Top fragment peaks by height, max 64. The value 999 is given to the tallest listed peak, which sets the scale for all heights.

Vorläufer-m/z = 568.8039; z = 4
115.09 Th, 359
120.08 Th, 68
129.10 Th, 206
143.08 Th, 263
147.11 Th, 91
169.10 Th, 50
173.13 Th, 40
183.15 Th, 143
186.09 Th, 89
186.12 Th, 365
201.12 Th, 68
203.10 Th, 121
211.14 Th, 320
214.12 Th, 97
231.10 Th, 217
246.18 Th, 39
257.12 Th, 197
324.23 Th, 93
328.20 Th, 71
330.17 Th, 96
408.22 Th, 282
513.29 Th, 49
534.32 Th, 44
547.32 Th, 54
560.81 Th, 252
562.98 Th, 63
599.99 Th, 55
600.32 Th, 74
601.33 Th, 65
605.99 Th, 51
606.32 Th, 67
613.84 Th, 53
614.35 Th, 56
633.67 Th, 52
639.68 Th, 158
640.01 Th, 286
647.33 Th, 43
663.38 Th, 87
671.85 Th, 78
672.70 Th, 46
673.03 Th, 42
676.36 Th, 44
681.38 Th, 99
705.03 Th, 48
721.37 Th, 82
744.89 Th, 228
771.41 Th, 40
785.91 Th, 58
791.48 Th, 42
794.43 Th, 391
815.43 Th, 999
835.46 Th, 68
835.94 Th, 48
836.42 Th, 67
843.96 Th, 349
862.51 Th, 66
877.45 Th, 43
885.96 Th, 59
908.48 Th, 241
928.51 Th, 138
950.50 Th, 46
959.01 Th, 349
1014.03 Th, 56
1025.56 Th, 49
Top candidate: AANVTEVVFDRGGFKFCGKVK, probability 99%
Modifications: none | Formula: C103H162N28O28S | Theoretical neutral mass: 2271.1834 Da | Explained intensity: 45% | Neutral mass: 2271.186 Da
Matched peaks:
m/z 115.09: a2
m/z 120.08: imm F
m/z 129.10: y1-H2O
m/z 143.08: b2
m/z 147.11: y1
m/z 246.18: y2
m/z 257.12: b3
m/z 330.17: int(VTE)
m/z 562.98: y15+++
m/z 605.99: y16+++
m/z 606.32: y16+++ iso1
m/z 613.84: y11++
m/z 614.35: y11++ iso1
m/z 639.68: y17+++
m/z 640.01: y17+++ iso1
m/z 681.38: y6
m/z 744.89: y13++
m/z 785.91: y14-NH3++
m/z 794.43: y14++
m/z 835.46: y15-NH3++
m/z 843.96: y15++
m/z 908.48: y16++
m/z 950.50: y17-NH3++
m/z 959.01: y17++

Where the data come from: Sample from Akkermansia muciniphila ATCC BAA-835. Experimental condition: strain: MucT (ATCC BAA-835); material: cells; medium: basal medium; treatment: vehicle control; time: 21 h. For digestion, trypsin was used. Peptides were fragmented with HCD and the spectra were recorded on Orbitrap Exploris 480.